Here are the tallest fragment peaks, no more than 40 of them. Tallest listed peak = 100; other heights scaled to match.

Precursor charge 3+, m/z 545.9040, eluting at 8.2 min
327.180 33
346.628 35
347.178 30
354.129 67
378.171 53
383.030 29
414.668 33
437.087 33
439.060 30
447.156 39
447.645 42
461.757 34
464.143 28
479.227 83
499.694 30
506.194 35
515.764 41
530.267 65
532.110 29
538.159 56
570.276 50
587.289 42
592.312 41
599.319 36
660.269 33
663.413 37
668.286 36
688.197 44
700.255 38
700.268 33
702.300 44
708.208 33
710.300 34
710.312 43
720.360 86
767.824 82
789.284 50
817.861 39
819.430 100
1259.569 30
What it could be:
1. TDC[+57.0215]SDTHVQLTC[+57.0215]AK, 99%
Calculated mass: 1634.7029 Da
Bond coverage: 9 of 13
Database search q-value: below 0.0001
Observed mass: 1634.690 Da
Order taken from the database: D5-H7, C12-K14
Annotation:
m/z 378.17: y3
m/z 464.14: b4
m/z 479.23: y4
m/z 592.31: y5
m/z 710.31: y12 2+
m/z 720.36: y6
m/z 767.82: y13 2+
m/z 819.43: y7
m/z 1259.57: y11

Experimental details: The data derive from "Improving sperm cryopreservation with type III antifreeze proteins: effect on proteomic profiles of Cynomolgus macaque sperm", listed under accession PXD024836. Conditions of this sample: organism: Macaca fascicularis; material: sperm. Digestion was done with trypsin. The mass spectrometer was timsTOF Pro.